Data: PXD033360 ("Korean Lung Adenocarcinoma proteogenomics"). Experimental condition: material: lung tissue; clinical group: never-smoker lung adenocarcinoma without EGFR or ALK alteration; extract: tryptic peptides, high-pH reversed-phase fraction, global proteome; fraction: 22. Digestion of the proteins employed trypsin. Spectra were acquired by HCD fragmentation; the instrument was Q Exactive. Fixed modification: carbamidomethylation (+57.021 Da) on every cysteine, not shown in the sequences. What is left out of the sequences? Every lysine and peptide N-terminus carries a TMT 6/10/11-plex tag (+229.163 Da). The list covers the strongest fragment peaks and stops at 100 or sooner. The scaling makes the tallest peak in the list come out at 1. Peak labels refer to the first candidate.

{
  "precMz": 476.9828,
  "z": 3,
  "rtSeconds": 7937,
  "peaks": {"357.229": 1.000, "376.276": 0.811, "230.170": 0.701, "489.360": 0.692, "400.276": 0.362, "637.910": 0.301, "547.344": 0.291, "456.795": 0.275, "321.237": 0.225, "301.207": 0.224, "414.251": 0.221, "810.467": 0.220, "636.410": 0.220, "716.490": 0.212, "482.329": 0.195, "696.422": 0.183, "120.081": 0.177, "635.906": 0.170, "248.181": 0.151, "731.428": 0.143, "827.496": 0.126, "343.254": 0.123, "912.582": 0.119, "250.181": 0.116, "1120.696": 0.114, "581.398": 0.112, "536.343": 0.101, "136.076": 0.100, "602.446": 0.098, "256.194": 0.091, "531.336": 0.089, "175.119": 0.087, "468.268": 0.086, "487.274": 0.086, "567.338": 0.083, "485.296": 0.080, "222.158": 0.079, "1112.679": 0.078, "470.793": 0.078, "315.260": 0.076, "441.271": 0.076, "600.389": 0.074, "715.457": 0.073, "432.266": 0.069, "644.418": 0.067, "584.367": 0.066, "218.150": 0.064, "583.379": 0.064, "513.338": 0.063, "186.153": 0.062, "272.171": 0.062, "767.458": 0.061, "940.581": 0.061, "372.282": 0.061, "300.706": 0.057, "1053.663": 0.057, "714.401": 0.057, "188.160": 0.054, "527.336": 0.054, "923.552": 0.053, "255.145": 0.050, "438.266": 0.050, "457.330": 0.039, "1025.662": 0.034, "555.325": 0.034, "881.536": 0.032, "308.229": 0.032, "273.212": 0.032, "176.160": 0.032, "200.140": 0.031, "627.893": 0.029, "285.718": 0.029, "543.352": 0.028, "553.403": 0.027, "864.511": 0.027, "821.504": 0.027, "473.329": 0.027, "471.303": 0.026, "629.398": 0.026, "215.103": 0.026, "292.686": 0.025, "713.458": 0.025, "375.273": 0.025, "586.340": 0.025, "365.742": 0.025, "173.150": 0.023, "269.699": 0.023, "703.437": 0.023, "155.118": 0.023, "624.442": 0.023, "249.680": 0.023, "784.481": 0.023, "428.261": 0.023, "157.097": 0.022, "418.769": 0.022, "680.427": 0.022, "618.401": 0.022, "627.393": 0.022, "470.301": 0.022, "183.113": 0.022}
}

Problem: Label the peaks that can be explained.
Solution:
internal VD: 215.103
cleaved tag: 230.170
b(2)++: 250.181
a(1): 315.260
b(1): 343.254
b(4)++: 357.229
y(1): 376.276
b(5)++: 414.251
y(6)-H2O++: 456.795
b(6)++: 470.793
precursor-NH3+++: 471.303
b(2)-NH3: 482.329
y(2): 489.360
b(7)++: 527.336
b(3)-NH3: 581.398
y(3): 602.446
b(4)-NH3: 696.422
b(4): 713.458
y(4): 716.490
b(5)-NH3: 810.467
b(5): 827.496
y(6)-H2O: 912.582
b(6)-NH3: 923.552
b(6): 940.581
a(7): 1025.662
b(7): 1053.663

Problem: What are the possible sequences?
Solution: LRVDNIIK 99%

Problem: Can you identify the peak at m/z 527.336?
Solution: The ion observed at m/z 527.336 is b(7)++. It represents the first 7 residues (LRVDNII), charge 2+.